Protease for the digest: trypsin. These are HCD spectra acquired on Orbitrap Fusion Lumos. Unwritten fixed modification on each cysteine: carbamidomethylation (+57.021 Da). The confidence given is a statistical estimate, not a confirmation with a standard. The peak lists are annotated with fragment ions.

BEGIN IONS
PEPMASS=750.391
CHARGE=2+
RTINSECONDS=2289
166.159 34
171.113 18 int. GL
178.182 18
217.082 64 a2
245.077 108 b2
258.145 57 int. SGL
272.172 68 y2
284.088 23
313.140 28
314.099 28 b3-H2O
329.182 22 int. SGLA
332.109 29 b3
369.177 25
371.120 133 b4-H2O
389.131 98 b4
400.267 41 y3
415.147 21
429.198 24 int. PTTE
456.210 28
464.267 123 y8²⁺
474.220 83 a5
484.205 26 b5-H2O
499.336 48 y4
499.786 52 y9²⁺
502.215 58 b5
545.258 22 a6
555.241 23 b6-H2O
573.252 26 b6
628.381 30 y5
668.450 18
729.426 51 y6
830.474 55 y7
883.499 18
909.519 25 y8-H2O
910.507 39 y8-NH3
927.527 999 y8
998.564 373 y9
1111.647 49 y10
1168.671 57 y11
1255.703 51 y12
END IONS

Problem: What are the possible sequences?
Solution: DESGLAPTTEVKPR 99%

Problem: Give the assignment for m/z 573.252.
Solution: m/z 573.252 is due to b6, that is, the first 6 residues (DESGLA), charge 1+.